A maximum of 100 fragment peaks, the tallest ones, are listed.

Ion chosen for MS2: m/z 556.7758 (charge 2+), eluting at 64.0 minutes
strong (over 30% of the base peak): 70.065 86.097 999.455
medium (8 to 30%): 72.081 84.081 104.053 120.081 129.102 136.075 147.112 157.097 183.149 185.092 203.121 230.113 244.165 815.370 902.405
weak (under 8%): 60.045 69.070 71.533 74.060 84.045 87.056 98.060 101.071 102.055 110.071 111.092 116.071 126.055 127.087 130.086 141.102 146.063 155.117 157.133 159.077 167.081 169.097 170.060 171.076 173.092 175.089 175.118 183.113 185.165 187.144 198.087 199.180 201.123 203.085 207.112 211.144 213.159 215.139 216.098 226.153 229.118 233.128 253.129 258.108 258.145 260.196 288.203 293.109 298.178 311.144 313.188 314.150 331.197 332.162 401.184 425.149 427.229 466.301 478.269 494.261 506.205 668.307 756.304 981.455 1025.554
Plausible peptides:
  IPSFC[Propionamide]YSPK | 99%
Molecular formula: C52H77N11O14S | Mass error: -0.2 ppm | Matched intensity: 71% | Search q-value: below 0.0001 | Protein: Tissue factor pathway inhibitor 2 (TFPI2, P48307) | Residues: 154-162 | Taxon: Homo sapiens | Neutral mass: 1111.537 Da | Residues the ladder does not order: none
Peaks accounted for:
60.045,S immonium
70.065,P immonium
84.081,K-NH3 immonium
86.097,L/I immonium
120.081,F immonium
129.102,y1-H2O
130.086,y1-NH3
136.075,Y immonium
147.112,y1
157.097,internal-PS-CO
167.081,internal-PS-H2O
183.149,a2
185.092,internal-PS
211.144,b2
226.153,y2-H2O
244.165,y2
298.178,b3
313.188,y3-H2O
314.150,internal-PSF-H2O
331.197,y3
332.162,internal-PSF
425.149,internal-C[Propionamide]YS
427.229,b4-H2O
494.261,y4
506.205,internal-PSFC[Propionamide]
668.307,y5
756.304,internal-PSFC[Propionamide]YS
815.370,y6
902.405,y7
981.455,y8-H2O
999.455,y8

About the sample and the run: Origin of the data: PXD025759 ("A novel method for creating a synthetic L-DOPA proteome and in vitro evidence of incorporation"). The biological source of the sample is Homo sapiens. Experimental condition: strain: SH-SY5Y; material: cell lysate tryptic digest (pooled, untreated cells); treatment: none (unconverted control digest); dose: none. Proteins were subjected to digestion with trypsin. The mass spectrometer used for acquisition was Q Exactive.